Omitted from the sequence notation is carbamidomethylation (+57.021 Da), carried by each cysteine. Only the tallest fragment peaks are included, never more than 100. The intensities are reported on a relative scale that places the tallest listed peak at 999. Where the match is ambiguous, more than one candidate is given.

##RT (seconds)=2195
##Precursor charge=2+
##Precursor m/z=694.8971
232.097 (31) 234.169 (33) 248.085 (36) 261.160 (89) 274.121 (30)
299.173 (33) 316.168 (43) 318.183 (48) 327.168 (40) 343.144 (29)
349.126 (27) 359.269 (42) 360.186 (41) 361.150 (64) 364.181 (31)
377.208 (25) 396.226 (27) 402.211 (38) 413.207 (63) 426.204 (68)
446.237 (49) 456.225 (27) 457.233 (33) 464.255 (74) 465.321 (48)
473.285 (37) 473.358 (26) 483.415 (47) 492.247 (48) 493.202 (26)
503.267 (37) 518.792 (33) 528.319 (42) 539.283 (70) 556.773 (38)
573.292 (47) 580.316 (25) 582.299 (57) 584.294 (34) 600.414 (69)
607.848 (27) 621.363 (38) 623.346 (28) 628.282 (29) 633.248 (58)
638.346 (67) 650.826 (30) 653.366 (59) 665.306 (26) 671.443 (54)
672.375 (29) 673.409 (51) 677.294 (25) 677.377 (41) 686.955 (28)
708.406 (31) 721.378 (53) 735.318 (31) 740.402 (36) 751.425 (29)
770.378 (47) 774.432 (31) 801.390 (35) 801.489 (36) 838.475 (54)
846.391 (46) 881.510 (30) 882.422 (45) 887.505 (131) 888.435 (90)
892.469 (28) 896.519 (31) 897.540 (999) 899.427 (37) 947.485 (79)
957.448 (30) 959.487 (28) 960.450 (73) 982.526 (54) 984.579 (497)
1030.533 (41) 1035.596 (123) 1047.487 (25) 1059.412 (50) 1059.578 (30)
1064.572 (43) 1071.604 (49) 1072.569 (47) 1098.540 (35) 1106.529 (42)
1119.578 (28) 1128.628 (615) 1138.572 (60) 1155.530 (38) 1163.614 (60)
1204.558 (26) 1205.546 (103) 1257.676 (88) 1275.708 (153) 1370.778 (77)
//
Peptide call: IFGSSPEAQIIVK (99%)
Modifications: none; Mass error: +6.1 ppm; Cleavages seen: 8 of 12; Measured neutral mass: 1387.780 Da
Labelled peaks:
359.269: y3
600.414: y5
671.443: y6
897.540: y8
984.579: y9
1071.604: y10
1128.628: y11
1275.708: y12
638.346: y12^2
261.160: b2
318.183: b3
492.247: b5
1030.533: b10
1257.676: y12-18
899.427: b9-18
464.255: a5
539.283: PEAQI internal

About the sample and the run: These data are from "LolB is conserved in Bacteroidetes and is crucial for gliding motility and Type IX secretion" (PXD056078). Source organism: Flavobacterium johnsoniae. Proteins were digested with trypsin. What were the spectra measured on? timsTOF Pro.